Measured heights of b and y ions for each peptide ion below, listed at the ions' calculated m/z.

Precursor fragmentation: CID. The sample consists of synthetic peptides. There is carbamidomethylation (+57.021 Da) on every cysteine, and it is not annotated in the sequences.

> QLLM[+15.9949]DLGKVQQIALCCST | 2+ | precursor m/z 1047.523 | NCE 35
	355.234 <4> b3
	367.128 <13> y3
	502.269 <6> b4
	527.159 <59> y4
	617.296 <7> b5
	635.845 <6> b11++
	640.243 <29> y5
	654.326 <12> y11++
	692.387 <2> b12++
	711.280 <74> y6
	727.905 <10> b13++
	730.380 <13> b6
	739.379 <4> y13++
	784.447 <14> b14++
	787.402 <10> b7
	796.892 <3> y14++
	824.364 <35> y7
	864.463 <17> b15++
	870.410 <6> y15++
	915.497 <20> b8
	926.952 <12> y16++
	952.423 <39> y8
	983.494 <13> y17++
	987.994 <12> b17++
	1014.565 <32> b9
	1080.481 <28> y9
	1142.624 <34> b10
	1179.550 <15> y10
	1270.682 <25> b11
	1307.645 <9> y11
	1364.666 <30> y12
	1383.766 <100> b12
	1454.804 <47> b13
	1477.750 <16> y13
	1567.888 <55> b14
	1592.777 <6> y14
	1727.918 <10> b15
	1739.812 <3> y15
	1852.897 <1> y16

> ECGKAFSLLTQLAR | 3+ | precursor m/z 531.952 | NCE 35
	175.119 <8> y1
	180.124 <2> y3++
	238.102 <1> b4++
	244.153 <4> y4++
	246.156 <14> y2
	273.621 <1> b5++
	290.081 <2> b2
	294.677 <19> y5++
	347.102 <1> b3
	347.155 <1> b6++
	351.219 <14> y6++
	359.240 <28> y3
	390.671 <3> b7++
	407.761 <4> y7++
	447.213 <11> b8++
	451.277 <2> y8++
	475.197 <4> b4
	487.299 <46> y4
	503.755 <28> b9++
	524.811 <1> y9++
	546.234 <12> b5
	554.279 <7> b10++
	560.330 <1> y10++
	588.346 <100> y5
	618.308 <7> b11++
	624.377 <1> y11++
	652.888 <10> y12++
	674.850 <6> b12++
	693.302 <2> b6
	701.430 <38> y6
	710.369 <11> b13++
	780.334 <2> b7
	814.515 <2> y7
	893.419 <7> b8
	901.547 <1> y8
	1006.503 <4> b9
	1107.550 <1> b10

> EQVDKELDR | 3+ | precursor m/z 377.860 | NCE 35
	175.119 <9> y1
	202.119 <8> y3++
	258.108 <5> b2
	266.640 <2> y4++
	290.146 <21> y2
	330.687 <17> y5++
	357.177 <22> b3
	388.201 <100> y6++
	403.230 <35> y3
	421.716 <3> b7++
	437.735 <67> y7++
	472.204 <4> b4
	479.230 <2> b8++
	501.764 <13> y8++
	532.273 <4> y4
	600.299 <1> b5
	660.367 <1> y5
	729.341 <1> b6
	775.394 <1> y6
	842.425 <1> b7
	874.463 <1> y7

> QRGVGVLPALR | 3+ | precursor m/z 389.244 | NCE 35
	143.087 <1> b2++
	175.119 <2> y1
	180.124 <1> y3++
	228.650 <51> y4++
	249.643 <1> b5++
	285.167 <25> b2
	285.192 <25> y5++
	288.203 <3> y2
	299.177 <11> b6++
	334.726 <1> y6++
	355.719 <87> b7++
	359.240 <4> y3
	363.237 <1> y7++
	404.245 <2> b8++
	439.764 <1> b9++
	441.257 <1> b4
	441.282 <1> y9++
	456.293 <100> y4
	496.306 <1> b10++
	498.278 <2> b5
	519.333 <1> y10++
	569.377 <5> y5
	597.347 <16> b6
	668.445 <1> y6
	710.431 <14> b7
	725.467 <1> y7
	807.484 <1> b8

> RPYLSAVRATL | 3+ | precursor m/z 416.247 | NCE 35
	132.102 <7> y1
	233.150 <6> y2
	254.161 <12> b2
	265.658 <2> b4++
	280.182 <7> y5++
	304.187 <3> y3
	309.174 <16> b5++
	315.700 <15> y6++
	344.692 <15> b6++
	359.216 <34> y7++
	394.227 <22> b7++
	417.224 <1> b3
	460.288 <14> y4
	472.277 <15> b8++
	497.290 <13> y9++
	507.796 <12> b9++
	530.309 <19> b4
	545.816 <2> y10++
	558.320 <100> b10++
	559.356 <42> y5
	617.341 <9> b5
	630.393 <11> y6
	688.378 <7> b6
	717.425 <6> y7
	787.446 <1> b7

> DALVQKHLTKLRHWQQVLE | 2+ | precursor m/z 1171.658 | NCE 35
	360.213 <1> y3
	399.224 <2> b4
	488.271 <1> y4
	527.282 <2> b5
	616.330 <1> y5
	624.377 <1> b11++
	655.377 <2> b6
	702.428 <1> b12++
	719.402 <1> y11++
	770.957 <2> b13++
	792.436 <3> b7
	802.409 <2> y6
	844.473 <3> y13++
	863.997 <5> b14++
	905.520 <12> b8
	908.521 <7> y14++
	928.026 <14> b15++
	939.468 <9> y7
	972.550 <6> y15++
	992.055 <27> b16++
	1006.568 <10> b9
	1022.084 <8> y16++
	1041.590 <69> b17++
	1078.626 <8> y17++
	1095.569 <18> y8
	1098.132 <100> b18++
	1114.145 <58> y18++
	1134.663 <7> b10

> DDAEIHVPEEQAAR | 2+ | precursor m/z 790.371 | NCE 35
	231.061 <1> b2
	246.156 <1> y2
	302.098 <2> b3
	317.193 <1> y3
	390.680 <1> b7++
	431.141 <6> b4
	439.206 <1> b8++
	445.252 <3> y4
	450.233 <1> y8++
	518.762 <6> y9++
	544.225 <3> b5
	568.249 <1> b10++
	574.294 <6> y5
	575.304 <6> y10++
	632.278 <1> b11++
	639.826 <27> y11++
	675.344 <19> y12++
	681.284 <25> b6
	703.315 <1> b13++
	703.337 <1> y6
	732.857 <11> y13++
	780.352 <50> b7
	800.390 <100> y7
	877.405 <1> b8
	899.458 <25> y8
	1006.448 <1> b9
	1036.517 <30> y9
	1135.490 <2> b10
	1149.601 <3> y10
	1263.549 <1> b11
	1278.644 <2> y11
	1334.586 <1> b12
	1349.681 <1> y12
	1405.623 <1> b13

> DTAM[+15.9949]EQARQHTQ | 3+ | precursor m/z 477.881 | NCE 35
	147.076 <1> y1
	217.082 <12> b2
	248.124 <3> y2
	288.119 <1> b3
	335.175 <2> y5++
	370.694 <5> y6++
	385.183 <1> y3
	434.723 <11> y7++
	435.154 <11> b4
	460.201 <47> b8++
	499.244 <16> y8++
	513.242 <1> y4
	524.230 <1> b9++
	564.197 <6> b5
	572.762 <35> y9++
	592.759 <2> b10++
	608.280 <100> y10++
	643.283 <4> b11++
	658.804 <1> y11++
	669.343 <1> y5
	692.256 <1> b6
	740.380 <1> y6
	763.293 <1> b7
	868.438 <1> y7
	919.394 <1> b8
	997.481 <1> y8
	1047.452 <1> b9

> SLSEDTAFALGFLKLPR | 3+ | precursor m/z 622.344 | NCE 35
	175.119 <1> y1
	193.132 <1> y3++
	201.123 <4> b2
	257.179 <1> y4++
	272.172 <1> y2
	288.155 <1> b3
	385.256 <1> y3
	387.255 <1> y6++
	417.198 <1> b4
	472.308 <1> y8++
	507.827 <2> y9++
	513.351 <1> y4
	532.225 <1> b5
	581.361 <4> y10++
	616.879 <4> y11++
	626.435 <1> y5
	633.273 <1> b6
	667.403 <5> y12++
	704.310 <1> b7
	724.917 <11> y13++
	773.503 <1> y6
	789.438 <10> y14++
	797.430 <1> b15++
	830.525 <1> y7
	832.954 <100> y15++
	845.956 <1> b16++
	851.378 <1> b8
	889.496 <1> y16++
	922.415 <1> b9
	943.609 <1> y8
	1014.646 <1> y9
	1035.499 <1> b10
	1092.521 <1> b11
	1239.589 <1> b12

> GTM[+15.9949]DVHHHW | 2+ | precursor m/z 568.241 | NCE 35
	205.097 <8> y1
	306.112 <2> b3
	342.156 <49> y2
	358.175 <2> y5++
	415.688 <3> y6++
	421.139 <17> b4
	466.196 <100> b8++
	479.215 <54> y3
	489.206 <51> y7++
	520.207 <14> b5
	539.730 <11> y8++
	616.274 <49> y4
	657.266 <38> b6
	715.342 <29> y5
	794.325 <41> b7
	830.369 <21> y6
	931.384 <35> b8
	977.405 <4> y7

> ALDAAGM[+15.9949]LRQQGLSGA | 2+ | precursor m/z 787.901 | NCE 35
	234.108 <3> y3
	300.155 <5> b3
	347.193 <3> y4
	371.193 <3> b4
	404.214 <9> y5
	442.230 <7> b5
	458.239 <1> b9++
	465.262 <1> y9++
	499.251 <3> b6
	522.269 <3> b10++
	532.273 <12> y6
	538.779 <1> y10++
	567.290 <2> y11++
	586.298 <7> b11++
	602.809 <4> y12++
	614.809 <47> b12++
	638.327 <13> y13++
	646.286 <9> b7
	660.331 <14> y7
	671.351 <100> b13++
	695.841 <10> y14++
	714.867 <87> b14++
	743.378 <19> b15++
	752.383 <2> y15++
	759.371 <18> b8
	816.432 <37> y8
	915.472 <31> b9
	929.516 <20> y9
	1043.530 <29> b10
	1076.552 <7> y10
	1133.573 <35> y11
	1171.589 <48> b11
	1204.610 <10> y12
	1228.610 <13> b12
	1275.647 <2> y13
	1341.694 <16> b13
	1390.674 <1> y14
	1428.726 <1> b14

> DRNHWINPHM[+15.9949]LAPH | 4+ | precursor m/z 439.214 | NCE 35
	156.077 <19> y1
	175.084 <1> b4+++
	219.129 <1> y4++
	237.110 <1> b5+++
	241.120 <1> y6+++
	253.130 <33> y2
	262.122 <12> b4++
	272.135 <6> b2
	273.471 <1> y7+++
	292.647 <12> y5++
	311.485 <2> y8+++
	324.167 <8> y3
	345.170 <2> b8+++
	349.180 <2> y9+++
	355.162 <45> b5++
	361.176 <20> y6++
	386.178 <9> b3
	390.857 <28> b9+++
	409.703 <27> y7++
	411.206 <49> y10+++
	411.704 <49> b6++
	437.251 <1> y4
	439.868 <1> b10+++
	456.893 <4> y11+++
	466.724 <9> y8++
	468.725 <21> b7++
	477.563 <22> b11+++
	501.242 <24> b12+++
	517.252 <18> b8++
	523.237 <100> b4
	523.266 <100> y9++
	533.593 <4> b13+++
	546.941 <2> y13+++
	584.286 <22> y5
	585.781 <21> b9++
	616.306 <28> y10++
	659.299 <2> b10++
	709.316 <2> b5
	715.841 <1> b11++
	721.345 <4> y6
	751.359 <11> b12++
	818.398 <7> y7
	822.401 <1> b6
	932.441 <1> y8
	936.443 <2> b7
	1033.496 <1> b8
	1045.525 <1> y9

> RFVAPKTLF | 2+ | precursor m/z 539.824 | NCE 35
	166.086 <12> y1
	279.170 <8> y2
	286.171 <1> b5++
	303.186 <1> y5++
	304.177 <1> b2
	350.219 <2> b6++
	380.218 <2> y3
	400.742 <11> b7++
	403.245 <22> b3
	457.285 <71> b8++
	474.282 <100> b4
	508.313 <11> y4
	571.335 <11> b5
	605.366 <60> y5
	676.403 <4> y6
	699.430 <42> b6
	775.471 <1> y7
	800.478 <11> b7
	913.562 <31> b8
	922.540 <1> y8